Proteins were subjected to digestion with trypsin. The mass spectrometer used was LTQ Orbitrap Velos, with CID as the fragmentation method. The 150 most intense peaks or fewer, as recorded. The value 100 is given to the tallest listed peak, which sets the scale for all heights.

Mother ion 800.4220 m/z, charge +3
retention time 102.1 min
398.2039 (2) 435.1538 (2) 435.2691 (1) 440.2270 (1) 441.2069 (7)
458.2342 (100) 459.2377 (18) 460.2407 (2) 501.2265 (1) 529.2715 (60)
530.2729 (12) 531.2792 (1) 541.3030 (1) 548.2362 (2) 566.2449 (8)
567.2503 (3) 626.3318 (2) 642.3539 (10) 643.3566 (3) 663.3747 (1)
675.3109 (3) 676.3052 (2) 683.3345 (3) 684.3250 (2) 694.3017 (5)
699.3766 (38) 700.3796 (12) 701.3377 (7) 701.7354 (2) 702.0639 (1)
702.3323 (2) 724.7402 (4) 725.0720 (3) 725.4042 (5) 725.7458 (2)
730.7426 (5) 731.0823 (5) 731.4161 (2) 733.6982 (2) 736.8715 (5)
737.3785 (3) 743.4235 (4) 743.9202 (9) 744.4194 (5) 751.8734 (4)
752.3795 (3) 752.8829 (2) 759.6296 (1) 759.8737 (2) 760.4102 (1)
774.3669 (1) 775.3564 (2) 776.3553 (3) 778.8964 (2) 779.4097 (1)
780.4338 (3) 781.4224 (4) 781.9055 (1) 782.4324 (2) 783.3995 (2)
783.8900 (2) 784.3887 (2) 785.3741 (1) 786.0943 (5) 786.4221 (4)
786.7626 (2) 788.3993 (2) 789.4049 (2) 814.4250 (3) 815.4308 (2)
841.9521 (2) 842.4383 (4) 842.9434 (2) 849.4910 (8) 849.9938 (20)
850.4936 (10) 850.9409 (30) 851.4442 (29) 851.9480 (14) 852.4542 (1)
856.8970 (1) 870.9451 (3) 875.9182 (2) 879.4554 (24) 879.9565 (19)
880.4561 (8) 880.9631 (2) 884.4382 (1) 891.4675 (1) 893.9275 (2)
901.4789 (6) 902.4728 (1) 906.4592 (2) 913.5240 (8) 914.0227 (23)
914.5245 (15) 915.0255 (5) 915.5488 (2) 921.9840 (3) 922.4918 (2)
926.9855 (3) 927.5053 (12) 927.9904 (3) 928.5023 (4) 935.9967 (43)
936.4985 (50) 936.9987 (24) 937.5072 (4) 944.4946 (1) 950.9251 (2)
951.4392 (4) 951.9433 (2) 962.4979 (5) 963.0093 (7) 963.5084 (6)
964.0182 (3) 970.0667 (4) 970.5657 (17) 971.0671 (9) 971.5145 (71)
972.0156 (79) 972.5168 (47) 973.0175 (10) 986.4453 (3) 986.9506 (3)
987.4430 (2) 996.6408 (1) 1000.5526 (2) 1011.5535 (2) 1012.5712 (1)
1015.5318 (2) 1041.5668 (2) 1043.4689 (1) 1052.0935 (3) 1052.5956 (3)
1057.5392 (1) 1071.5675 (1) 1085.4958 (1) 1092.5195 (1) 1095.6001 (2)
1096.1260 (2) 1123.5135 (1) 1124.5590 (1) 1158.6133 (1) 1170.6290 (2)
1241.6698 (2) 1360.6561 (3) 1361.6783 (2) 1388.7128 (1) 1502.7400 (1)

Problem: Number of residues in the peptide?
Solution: It has 23 residues.

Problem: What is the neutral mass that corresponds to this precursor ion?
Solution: Take the m/z, subtract 1.00728, multiply what remains by 3, and you get 2398.244 Da.

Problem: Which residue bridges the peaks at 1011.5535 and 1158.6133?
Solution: The gap amounts to 147.0598; the matching residue is phenylalanine (F) at residue mass 147.0684.

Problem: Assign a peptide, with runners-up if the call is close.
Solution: LQSGDTVLLNEAFNVVGLAPGER, firm

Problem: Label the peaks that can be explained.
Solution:
| m/z | ion |
|---|---|
| 458.2342 | y4 |
| 529.2715 | y5 |
| 642.3539 | y6 |
| 699.3766 | y7 |
| 1011.5535 | y10 |
| 1158.6133 | y11 |
| 736.8715 | y14²⁺ |
| 501.2265 | b5 |
| 701.3377 | b7 |
| 814.4250 | b8 |
| 927.5053 | b9 |
| 1041.5668 | b10 |
| 1388.7128 | b13 |
| 1502.7400 | b14 |
| 440.2270 | y4-H2O |
| 441.2069 | y4-NH3 |
| 780.4338 | y8-H2O |
| 781.4224 | y8-NH3 |
| 683.3345 | b7-H2O |
| 684.3250 | b7-NH3 |
| 459.2377 | y4 M+1 |
| 460.2407 | y4 M+2 |
| 530.2729 | y5 M+1 |
| 531.2792 | y5 M+2 |
| 643.3566 | y6 M+1 |
| 700.3796 | y7 M+1 |
| 737.3785 | y14²⁺ M+1 |
| 782.4324 | y8-NH3 M+1 |
| 815.4308 | b8 M+1 |
| 928.5023 | b9 M+1 |

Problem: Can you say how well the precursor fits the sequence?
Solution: m/z calculated: 800.4237. Resulting error: -2.1 ppm.

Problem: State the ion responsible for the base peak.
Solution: m/z 458.2342 corresponds to y4, i.e. the last 4 residues (PGER), charge 1+.

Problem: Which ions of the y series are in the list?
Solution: y4, y5, y6, y7, y10, y11 and y14.

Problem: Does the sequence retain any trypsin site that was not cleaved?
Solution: There are none.